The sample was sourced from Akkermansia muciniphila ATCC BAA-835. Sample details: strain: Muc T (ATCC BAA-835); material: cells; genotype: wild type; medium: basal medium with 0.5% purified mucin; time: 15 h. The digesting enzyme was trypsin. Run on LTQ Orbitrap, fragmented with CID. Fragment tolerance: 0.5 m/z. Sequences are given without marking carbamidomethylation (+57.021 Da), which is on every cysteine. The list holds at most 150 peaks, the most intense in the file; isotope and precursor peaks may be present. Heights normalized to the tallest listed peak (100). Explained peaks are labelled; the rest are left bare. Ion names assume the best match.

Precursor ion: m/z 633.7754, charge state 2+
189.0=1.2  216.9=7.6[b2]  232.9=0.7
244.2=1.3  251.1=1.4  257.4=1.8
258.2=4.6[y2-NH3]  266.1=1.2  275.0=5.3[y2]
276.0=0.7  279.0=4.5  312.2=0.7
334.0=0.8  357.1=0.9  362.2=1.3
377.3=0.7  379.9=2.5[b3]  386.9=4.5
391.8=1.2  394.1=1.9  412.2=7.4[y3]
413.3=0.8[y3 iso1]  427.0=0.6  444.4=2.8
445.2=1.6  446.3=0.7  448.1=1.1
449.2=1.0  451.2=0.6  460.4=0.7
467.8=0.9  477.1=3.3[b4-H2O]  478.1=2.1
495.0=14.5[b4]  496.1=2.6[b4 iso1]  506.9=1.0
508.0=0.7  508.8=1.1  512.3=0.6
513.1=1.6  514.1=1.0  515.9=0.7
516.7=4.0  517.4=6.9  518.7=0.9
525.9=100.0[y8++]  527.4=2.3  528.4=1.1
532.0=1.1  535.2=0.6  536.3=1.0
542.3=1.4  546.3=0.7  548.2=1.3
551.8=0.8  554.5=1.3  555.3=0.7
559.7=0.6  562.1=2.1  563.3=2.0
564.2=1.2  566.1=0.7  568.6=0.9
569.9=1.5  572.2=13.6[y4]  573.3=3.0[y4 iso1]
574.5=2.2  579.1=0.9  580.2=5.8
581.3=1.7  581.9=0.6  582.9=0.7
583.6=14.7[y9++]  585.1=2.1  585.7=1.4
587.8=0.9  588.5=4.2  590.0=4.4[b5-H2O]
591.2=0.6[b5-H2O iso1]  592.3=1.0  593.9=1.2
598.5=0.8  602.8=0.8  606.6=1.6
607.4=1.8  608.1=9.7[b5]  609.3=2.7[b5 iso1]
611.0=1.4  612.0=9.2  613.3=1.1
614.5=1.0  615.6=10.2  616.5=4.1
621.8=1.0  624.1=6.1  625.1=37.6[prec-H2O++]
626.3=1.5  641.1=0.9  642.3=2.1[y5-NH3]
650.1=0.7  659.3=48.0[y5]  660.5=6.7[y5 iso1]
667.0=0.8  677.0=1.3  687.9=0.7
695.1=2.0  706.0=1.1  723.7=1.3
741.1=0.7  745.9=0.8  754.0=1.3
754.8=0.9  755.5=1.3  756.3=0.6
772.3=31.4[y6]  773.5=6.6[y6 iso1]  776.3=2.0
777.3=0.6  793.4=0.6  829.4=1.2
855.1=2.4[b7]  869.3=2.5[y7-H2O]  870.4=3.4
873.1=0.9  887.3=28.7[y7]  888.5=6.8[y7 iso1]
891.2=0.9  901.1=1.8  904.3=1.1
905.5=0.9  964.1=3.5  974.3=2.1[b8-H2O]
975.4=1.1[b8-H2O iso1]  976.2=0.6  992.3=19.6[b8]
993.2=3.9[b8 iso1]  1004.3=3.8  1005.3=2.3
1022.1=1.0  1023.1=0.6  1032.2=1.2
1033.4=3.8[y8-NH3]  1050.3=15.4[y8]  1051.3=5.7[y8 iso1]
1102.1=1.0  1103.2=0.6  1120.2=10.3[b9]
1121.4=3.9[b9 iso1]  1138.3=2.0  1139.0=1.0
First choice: TDYDLSCHQK
P(correct): 99%
Formula: C52H79N15O20S
Monoisotopic mass: 1265.5347 Da
Share of listed intensity explained: 70%
Bond coverage: 9 of 9
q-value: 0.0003
From protein: glycine--tRNA ligase (Amuc_1774, B2UMN6)
Position in protein: 349-358
Organism: Akkermansia muciniphila
Order taken from the database: none